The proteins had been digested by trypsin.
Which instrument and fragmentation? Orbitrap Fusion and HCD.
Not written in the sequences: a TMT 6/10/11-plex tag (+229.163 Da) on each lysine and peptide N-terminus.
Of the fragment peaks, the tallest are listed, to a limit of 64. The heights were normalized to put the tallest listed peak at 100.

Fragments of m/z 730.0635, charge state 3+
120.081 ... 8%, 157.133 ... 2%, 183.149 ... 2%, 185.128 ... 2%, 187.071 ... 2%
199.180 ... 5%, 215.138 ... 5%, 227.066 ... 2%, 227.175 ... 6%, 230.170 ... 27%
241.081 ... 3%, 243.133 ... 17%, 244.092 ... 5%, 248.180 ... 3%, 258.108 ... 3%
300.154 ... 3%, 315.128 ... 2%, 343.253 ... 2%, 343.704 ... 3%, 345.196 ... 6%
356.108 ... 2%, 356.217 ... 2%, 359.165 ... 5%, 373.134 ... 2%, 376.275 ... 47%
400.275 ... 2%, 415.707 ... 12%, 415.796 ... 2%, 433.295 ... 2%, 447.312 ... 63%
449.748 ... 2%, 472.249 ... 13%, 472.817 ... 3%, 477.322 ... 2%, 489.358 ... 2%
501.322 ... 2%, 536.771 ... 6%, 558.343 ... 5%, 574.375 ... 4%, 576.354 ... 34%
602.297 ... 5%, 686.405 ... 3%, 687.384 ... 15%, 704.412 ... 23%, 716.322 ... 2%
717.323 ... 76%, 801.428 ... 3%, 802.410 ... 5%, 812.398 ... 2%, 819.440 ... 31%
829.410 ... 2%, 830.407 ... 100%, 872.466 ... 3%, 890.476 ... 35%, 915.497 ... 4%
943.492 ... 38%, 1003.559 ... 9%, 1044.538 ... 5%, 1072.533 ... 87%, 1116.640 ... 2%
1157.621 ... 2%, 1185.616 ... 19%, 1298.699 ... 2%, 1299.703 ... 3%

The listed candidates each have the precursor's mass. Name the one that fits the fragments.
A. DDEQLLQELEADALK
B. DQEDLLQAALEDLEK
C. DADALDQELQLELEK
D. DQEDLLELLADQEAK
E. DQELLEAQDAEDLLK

The answer is D.

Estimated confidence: 99%
Marked peaks: 157.133: LA-CO internal; 185.128: LA internal; 187.071: AD internal; 199.180: LL-CO internal; 215.138: LE-CO internal; 227.175: LL internal; 230.170: tag ion; 243.133: LE internal; 244.092: DQ internal; 258.108: QE internal; 300.154: LAD internal; 315.128: ADQ internal; 343.704: y4-H2O^2; 345.196: b1; 356.217: LLE internal; 373.134: QED internal; 376.275: y1; 447.312: y2; 558.343: y3-H2O; 576.354: y3; 602.297: b3; 686.405: y4-H2O; 687.384: y4-NH3; 704.412: y4; 717.323: b4; 801.428: y5-H2O; 802.410: y5-NH3; 812.398: b5-H2O; 819.440: y5; 830.407: b5; 872.466: y6-H2O; 890.476: y6; 915.497: a6; 943.492: b6; 1003.559: y7; 1044.538: a7; 1072.533: b7; 1116.640: y8; 1157.621: a8; 1185.616: b8; 1298.699: b9; 1299.703: b9 isotope